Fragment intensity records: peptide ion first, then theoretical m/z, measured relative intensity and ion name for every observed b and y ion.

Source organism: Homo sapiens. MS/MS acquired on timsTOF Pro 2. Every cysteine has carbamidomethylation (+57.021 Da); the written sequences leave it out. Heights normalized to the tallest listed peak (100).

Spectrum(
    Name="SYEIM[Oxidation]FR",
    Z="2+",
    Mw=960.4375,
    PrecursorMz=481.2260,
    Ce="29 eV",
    peaks={711.349: (100, "y(5)"), 582.307: (64, "y(4)"), 380.145: (62, "b(3)"), 322.187: (54, "y(2)"), 469.223: (46, "y(3)"), 874.413: (19, "y(6)")}
)

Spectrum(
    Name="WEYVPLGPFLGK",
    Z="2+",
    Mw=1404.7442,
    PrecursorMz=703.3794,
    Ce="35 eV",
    peaks={828.498: (100, "y(8)"), 316.129: (41, "b(2)"), 1090.630: (26, "y(10)"), 561.340: (25, "y(5)"), 578.261: (20, "b(4)"), 479.193: (15, "b(3)"), 618.361: (15, "y(6)"), 731.445: (11, "y(7)"), 317.218: (11, "y(3)"), 1219.672: (9, "y(11)"), 464.287: (7, "y(4)"), 927.566: (3, "y(9)")}
)

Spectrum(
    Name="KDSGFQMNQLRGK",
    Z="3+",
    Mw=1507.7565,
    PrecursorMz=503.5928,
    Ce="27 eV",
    peaks={690.838: (100, "y(12)++"), 535.251: (66, "b(5)"), 633.325: (62, "y(11)++"), 846.461: (60, "y(7)"), 473.319: (49, "y(4)"), 663.310: (41, "b(6)"), 715.421: (35, "y(6)"), 589.809: (29, "y(10)++"), 601.378: (29, "y(5)"), 487.764: (27, "y(8)++"), 423.734: (27, "y(7)++"), 388.183: (25, "b(4)"), 360.235: (25, "y(3)"), 332.158: (23, "b(6)++"), 518.729: (21, "b(9)++"), 908.393: (21, "b(8)"), 358.214: (20, "y(6)++"), 331.161: (18, "b(3)"), 397.679: (16, "b(7)++"), 681.833: (16, "b(12)++"), 653.322: (15, "b(11)++"), 794.350: (15, "b(7)"), 974.520: (12, "y(8)"), 244.129: (9, "b(2)"), 561.298: (3, "y(9)++")}
)